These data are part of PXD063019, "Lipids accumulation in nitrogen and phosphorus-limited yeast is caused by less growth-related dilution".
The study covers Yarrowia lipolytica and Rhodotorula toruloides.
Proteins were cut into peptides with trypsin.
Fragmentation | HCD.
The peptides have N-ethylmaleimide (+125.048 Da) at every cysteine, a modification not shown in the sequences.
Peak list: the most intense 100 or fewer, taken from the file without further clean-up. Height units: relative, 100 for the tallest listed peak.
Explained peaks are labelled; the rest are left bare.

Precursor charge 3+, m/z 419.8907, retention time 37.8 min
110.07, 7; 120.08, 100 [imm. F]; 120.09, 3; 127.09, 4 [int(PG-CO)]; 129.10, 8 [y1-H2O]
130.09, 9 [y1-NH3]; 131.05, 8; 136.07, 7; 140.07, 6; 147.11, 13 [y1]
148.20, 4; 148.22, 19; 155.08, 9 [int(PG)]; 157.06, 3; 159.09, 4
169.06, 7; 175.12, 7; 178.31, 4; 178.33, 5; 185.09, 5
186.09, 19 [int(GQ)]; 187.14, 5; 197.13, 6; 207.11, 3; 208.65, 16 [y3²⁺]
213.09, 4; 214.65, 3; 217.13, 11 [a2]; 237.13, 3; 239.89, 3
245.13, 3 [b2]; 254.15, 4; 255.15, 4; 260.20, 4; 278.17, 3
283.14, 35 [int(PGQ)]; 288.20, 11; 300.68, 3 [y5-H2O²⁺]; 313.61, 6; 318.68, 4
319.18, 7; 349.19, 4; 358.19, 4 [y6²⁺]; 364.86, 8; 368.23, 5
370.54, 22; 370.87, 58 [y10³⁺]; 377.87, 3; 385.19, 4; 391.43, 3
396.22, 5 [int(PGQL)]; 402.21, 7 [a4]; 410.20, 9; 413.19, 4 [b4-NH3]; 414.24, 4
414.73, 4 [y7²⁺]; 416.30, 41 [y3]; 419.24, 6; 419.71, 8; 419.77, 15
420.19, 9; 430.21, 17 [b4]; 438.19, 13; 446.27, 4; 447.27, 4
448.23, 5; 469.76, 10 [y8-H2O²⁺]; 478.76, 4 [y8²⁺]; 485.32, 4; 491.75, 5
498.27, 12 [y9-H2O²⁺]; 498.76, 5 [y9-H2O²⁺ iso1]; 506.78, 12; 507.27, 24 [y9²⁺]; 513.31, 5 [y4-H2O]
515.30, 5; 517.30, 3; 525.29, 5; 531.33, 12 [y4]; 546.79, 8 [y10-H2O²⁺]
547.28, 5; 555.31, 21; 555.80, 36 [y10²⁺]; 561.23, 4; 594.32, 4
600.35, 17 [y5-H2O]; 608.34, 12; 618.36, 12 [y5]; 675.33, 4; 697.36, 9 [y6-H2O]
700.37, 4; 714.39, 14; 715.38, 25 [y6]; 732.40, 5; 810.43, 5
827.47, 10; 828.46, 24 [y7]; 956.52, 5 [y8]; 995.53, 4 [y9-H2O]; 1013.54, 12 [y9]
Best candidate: FPGQLN[-17.0265]SDLRK, favoured